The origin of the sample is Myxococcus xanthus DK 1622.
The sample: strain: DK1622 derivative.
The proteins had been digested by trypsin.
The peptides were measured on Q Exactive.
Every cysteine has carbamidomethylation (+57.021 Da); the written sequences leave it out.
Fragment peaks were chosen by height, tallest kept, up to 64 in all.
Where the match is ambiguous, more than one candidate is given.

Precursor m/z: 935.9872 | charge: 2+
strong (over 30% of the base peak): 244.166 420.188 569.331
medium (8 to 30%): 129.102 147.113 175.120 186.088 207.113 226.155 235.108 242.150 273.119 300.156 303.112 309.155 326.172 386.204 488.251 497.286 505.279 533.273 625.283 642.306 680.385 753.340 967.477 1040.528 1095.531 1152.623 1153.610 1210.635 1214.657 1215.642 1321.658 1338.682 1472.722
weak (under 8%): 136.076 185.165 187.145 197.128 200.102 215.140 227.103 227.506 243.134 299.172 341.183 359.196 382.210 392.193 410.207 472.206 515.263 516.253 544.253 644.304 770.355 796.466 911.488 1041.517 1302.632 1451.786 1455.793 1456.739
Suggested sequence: FSGQLQGLEDNLPIDPK (high)
Chemical formula: C83H131N21O28 | Theoretical neutral mass: 1869.9472 Da | Share of listed intensity explained: 68% | Backbone bonds with an ion: 12 of 16 | Protein match: DNA mismatch repair protein MutT (HNV28_35790, A0A7Y4IQN6)
Matched peaks:
129.10 y1-H2O+
147.11 y1+
186.09 int GQ
207.11 a2+
215.14 int LE-CO
226.16 y2-H2O+
235.11 b2+
242.15 int QL
243.13 int LE
244.17 y2+
273.12 int SGQ
299.17 int GQL
300.16 int GLE
326.17 int PID
341.18 y3-H2O+
359.20 y3+
386.20 int SGQL
392.19 a4+
420.19 b4+
472.21 int LEDN
505.28 a5+
515.26 b5-H2O+
516.25 b5-NH3+
533.27 b5+
569.33 y5+
644.30 b6-NH3+
796.47 y7+
911.49 y8+
1040.53 y9+
1153.61 y10+
1210.64 y11+
1302.63 b12+
1321.66 y12-NH3+
1338.68 y12+
1451.79 y13+